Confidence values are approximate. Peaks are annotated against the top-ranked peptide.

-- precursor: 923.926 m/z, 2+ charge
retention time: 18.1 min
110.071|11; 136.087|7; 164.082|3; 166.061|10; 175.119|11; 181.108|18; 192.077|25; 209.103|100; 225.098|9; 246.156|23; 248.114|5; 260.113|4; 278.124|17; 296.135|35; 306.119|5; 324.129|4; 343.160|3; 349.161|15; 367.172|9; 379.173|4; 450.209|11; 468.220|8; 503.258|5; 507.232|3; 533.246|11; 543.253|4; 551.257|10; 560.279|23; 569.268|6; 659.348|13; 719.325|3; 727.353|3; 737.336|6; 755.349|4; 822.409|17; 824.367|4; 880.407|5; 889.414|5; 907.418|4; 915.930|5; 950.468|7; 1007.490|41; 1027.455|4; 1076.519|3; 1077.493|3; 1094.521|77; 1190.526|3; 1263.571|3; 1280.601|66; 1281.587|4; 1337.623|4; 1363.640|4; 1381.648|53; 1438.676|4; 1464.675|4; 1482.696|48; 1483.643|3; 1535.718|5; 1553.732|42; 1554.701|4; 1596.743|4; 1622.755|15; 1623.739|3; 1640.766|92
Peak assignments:
110.071: Imm-H
175.119: y1
246.156: y2
278.124: b3-18
296.135: b3
824.367: b7
1263.571: y10-17
1280.601: y10
Proposed peptide: ASHRDQEWYDAEIAR
Reliability: very likely
Mods: none
Chemical formula: C79H115N25O27
Calculated mass: 1845.8394 Da
Share of listed intensity explained: 17%
Backbone bonds with an ion: 5 of 14
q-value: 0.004
Residues the ladder does not order: A1-H3, R4-D5, Q6-E7, W8-I13

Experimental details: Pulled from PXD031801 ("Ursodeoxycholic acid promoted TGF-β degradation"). The sample originates from Mus musculus. The protease here was trypsin. Instrument: Orbitrap Fusion Lumos, HCD.